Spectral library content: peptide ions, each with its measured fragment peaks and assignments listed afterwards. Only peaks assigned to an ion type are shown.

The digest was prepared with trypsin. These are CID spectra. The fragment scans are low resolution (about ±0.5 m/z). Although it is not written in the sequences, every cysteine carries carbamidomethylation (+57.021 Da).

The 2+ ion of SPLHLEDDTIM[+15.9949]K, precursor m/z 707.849
280.15:817 <b3-H2O>
294.18:997 <y2>
407.28:1624 <y3 or a4>
417.17:996 <b4-H2O>
435.24:2065 <b4>
508.26:2812 <y4>
520.29:1192 <a5>
530.28:778 <b5-H2O>
548.31:2751 <b5>
549.29:649 <b5 iso1>
550.40:902 <y9-H2O++>
559.36:10000 <y9++>
615.92:3765 <y10++>
623.36:2881 <y5>
624.43:811 <y5 iso1>
738.28:1381 <y6>
792.48:3491 <b7>
849.47:759 <y7-H2O>
867.39:4771 <y7>
868.43:1486 <y7 iso1>
889.40:1066 <b8-H2O>
907.41:3396 <b8>
908.41:1327 <b8 iso1>
980.44:5327 <y8>
981.46:2231 <y8 iso1>
990.49:823 <b9-H2O>
1008.46:1482 <b9>
1103.51:1124 <b10-H2O>
1104.63:644 <b10-H2O iso1>
1117.49:2391 <y9>
1118.52:1691 <y9 iso1>
1121.51:2126 <b10>
1122.50:997 <b10 iso1>
1268.47:1020 <b11>
1269.63:924 <b11 iso1>
Match confidence: 99%

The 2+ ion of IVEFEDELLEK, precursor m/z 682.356
213.21:810 <b2>
276.24:420 <y2>
342.30:727 <b3>
389.35:737 <y3>
489.32:277 <b4>
502.38:599 <y4>
733.52:365 <b6>
746.46:2158 <y6>
747.40:259 <y6 iso1>
858.43:305 <y7-NH3>
862.59:307 <b7>
875.50:2551 <y7>
876.47:472 <y7 iso1>
975.59:657 <b8>
1022.56:4785 <y8>
1023.59:909 <y8 iso1>
1088.61:432 <b9>
1133.60:812 <y9-H2O>
1151.60:10000 <y9>
1152.58:2091 <y9 iso1>
1217.72:523 <b10>
1218.58:177 <b10 iso1>
1250.69:490 <y10>
1251.70:192 <y10 iso1>
Match confidence: 99%

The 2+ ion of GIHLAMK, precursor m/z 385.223
129.22:429 <y1-H2O>
130.12:445 <y1-NH3>
143.15:844 <a2>
147.13:667 <y1>
171.10:457 <b2>
300.35:10000 <y5++>
308.29:1185 <b3>
421.39:396 <b4>
462.34:2842 <y4>
463.36:749 <y4 iso1>
492.34:995 <b5>
493.36:196 <b5 iso1>
599.38:3914 <y5>
600.39:1085 <y5 iso1>
623.35:1426 <b6>
624.39:402 <b6 iso1>
Match confidence: 98%

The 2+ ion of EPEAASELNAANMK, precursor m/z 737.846
278.18:315 <y2>
338.19:2937 <b3-H2O>
375.21:248 <y3-NH3>
381.27:366 <y7++>
392.23:1141 <y3>
393.24:251 <y3 iso1>
409.21:4080 <b4-H2O>
463.25:1587 <y4>
464.30:236 <y4 iso1>
480.22:4707 <b5-H2O>
481.18:810 <b5-H2O iso1>
498.14:233 <b5>
534.22:1742 <y5>
535.22:288 <y5 iso1>
567.21:874 <b6-H2O>
648.30:4099 <y6>
649.30:744 <y6 iso1>
761.39:3911 <y7>
762.42:971 <y7 iso1>
809.37:701 <b8-H2O>
827.32:236 <b8>
873.44:246 <y8-NH3>
890.39:3274 <y8>
891.38:977 <y8 iso1>
959.48:438 <y9-H2O>
960.49:824 <y9-NH3>
961.48:222 <y9-NH3 iso1>
977.41:10000 <y9>
978.42:2698 <y9 iso1>
994.43:1862 <b10-H2O>
1030.49:505 <y10-H2O>
1048.49:3020 <y10>
1049.46:1142 <y10 iso1>
1065.38:452 <b11-H2O>
1083.49:241 <b11>
1119.49:820 <y11>
1120.55:278 <y11 iso1>
1310.52:362 <b13-H2O>
Match confidence: 99%